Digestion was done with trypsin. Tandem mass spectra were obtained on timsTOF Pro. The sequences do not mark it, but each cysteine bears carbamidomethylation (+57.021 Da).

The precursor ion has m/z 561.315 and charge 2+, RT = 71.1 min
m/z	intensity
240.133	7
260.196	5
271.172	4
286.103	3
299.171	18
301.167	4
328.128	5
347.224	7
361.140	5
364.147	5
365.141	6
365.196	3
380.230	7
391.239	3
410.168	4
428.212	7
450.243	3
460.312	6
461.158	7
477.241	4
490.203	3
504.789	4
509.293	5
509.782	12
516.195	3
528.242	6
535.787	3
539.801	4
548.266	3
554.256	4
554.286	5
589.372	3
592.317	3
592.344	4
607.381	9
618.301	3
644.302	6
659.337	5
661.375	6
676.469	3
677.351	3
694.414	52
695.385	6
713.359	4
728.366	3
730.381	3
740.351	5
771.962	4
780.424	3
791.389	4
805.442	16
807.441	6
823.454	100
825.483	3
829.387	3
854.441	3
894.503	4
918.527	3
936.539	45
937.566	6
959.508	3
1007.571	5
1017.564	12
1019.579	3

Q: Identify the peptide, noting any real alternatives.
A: NAIESFISLK, near certain, 99%

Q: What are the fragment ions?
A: 260.196 [y2+]; 347.224 [y3+]; 460.312 [y4+]; 607.381 [y5+]; 694.414 [y6+]; 823.454 [y7+]; 936.539 [y8+]; 1007.571 [y9+]; 299.171 [b3+]; 428.212 [b4+]; 589.372 [y5-H2O+]; 805.442 [y7-H2O+]; 918.527 [y8-H2O+]; 644.302 [b6-H2O+]; 271.172 [a3+]; 364.147 [ESF internal]

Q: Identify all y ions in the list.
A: y2, y3, y4, y5, y6, y7, y8 and y9.

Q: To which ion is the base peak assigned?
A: m/z 823.454: y7+, the last 7 residues (ESFISLK), charge 1+.

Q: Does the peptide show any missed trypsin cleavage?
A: No site was missed.

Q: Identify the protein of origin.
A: Peptidyl-prolyl cis-trans isomerase (SAMN05444388_10670, A0A1M5PVV8), residues 165 to 174.